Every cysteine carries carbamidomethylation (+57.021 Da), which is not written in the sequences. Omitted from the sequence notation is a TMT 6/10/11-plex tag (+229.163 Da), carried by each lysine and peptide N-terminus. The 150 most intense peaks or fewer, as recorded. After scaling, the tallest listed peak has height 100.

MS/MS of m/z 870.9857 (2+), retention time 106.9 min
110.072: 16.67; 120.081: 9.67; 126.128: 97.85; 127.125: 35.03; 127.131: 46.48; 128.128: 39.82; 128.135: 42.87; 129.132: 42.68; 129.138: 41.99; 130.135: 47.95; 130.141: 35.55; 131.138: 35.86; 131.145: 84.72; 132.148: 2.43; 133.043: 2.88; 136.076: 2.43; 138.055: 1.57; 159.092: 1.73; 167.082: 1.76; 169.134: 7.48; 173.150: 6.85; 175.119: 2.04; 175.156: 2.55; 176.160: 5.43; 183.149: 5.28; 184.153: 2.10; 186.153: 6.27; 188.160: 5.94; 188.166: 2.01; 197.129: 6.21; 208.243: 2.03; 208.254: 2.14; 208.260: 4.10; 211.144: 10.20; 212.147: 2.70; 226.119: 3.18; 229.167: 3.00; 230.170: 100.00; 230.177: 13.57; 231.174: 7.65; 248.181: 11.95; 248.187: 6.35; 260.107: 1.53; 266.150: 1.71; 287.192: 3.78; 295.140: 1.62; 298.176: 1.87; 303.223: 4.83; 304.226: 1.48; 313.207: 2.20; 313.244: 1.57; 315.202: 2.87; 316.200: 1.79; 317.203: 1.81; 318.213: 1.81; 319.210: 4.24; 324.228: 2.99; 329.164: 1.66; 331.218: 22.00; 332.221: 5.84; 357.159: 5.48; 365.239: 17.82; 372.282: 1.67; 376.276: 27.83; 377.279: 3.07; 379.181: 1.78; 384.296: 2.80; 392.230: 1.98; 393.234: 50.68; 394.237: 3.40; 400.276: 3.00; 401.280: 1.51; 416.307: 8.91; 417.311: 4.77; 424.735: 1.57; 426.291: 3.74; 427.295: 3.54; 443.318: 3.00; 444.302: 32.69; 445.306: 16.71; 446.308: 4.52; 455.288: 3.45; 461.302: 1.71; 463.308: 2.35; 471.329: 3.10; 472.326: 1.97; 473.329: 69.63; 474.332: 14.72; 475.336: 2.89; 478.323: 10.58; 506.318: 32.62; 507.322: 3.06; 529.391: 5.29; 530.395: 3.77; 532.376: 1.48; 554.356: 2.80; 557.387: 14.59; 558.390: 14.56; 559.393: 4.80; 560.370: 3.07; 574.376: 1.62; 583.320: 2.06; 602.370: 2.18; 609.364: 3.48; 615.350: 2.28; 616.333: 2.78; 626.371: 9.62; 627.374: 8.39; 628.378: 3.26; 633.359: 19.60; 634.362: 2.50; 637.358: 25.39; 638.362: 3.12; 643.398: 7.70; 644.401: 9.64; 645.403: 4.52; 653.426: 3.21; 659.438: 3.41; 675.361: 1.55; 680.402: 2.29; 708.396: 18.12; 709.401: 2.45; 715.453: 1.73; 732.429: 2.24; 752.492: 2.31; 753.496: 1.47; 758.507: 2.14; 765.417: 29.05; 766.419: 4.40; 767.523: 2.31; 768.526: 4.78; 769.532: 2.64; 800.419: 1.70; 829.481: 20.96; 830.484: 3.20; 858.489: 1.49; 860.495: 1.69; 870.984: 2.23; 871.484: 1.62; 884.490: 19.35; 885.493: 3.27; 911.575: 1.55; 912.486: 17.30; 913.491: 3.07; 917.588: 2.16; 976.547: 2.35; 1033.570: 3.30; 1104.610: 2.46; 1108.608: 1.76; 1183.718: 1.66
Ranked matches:
#1 YIMAGFPVCPK - 0.99
PTMs: only the fixed ones | Calculated mass: 1739.9509 Da | Error: +3.4 ppm | Protein's organism: Homo sapiens | Order not fixed by the main ion series: none
Peak assignments: whole tag (230.170); tag reporter (126.128); tag reporter (131.145); y2 (473.329); b1 (393.234); tag reporter (130.135); tag reporter (127.131); tag reporter (128.135); tag reporter (129.132); tag reporter (129.138); tag reporter (128.128); tag reporter (131.138); tag reporter (130.141); tag reporter (127.125); b2 (506.318); b5 (765.417); y1 (376.276); b3 (637.358); y5 (829.481); y3 (633.359); a6 (884.490); b4 (708.396); a1 (365.239); b6 (912.486); y2 iso1 (474.332); a2 (478.323); F immonium (120.081); whole tag iso1 (231.174); internal PV-28 (169.134); internal PV (197.129); internal PVC (357.159); b5 iso1 (766.419); a3 (609.364); b1 iso1 (394.237); y7 (1033.570); a6 iso1 (885.493); y5 iso1 (830.484); b3 iso1 (638.362); b6 iso1 (913.491); y1 iso1 (377.279); b2 iso1 (507.322); y2 iso2 (475.336); C(cam) immonium (133.043); y3-17 (616.333); y3 iso1 (634.362); y8 (1104.610); b4 iso1 (709.401); tag reporter iso1 (132.148); Y immonium (136.076); y6 (976.547); a4 (680.402); y3-18 (615.350); y4 (732.429); prec^2 (870.984); b8 (1108.608); prec^2 iso1 (871.484); internal VC (260.107)

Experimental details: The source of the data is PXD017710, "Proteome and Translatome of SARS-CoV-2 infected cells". The sample comes from Homo sapiens. Sample conditions: run type: fraction series; material: cells; fraction: 8. Digestion: trypsin. The instrument was Q Exactive HF, and the fragmentation method was HCD.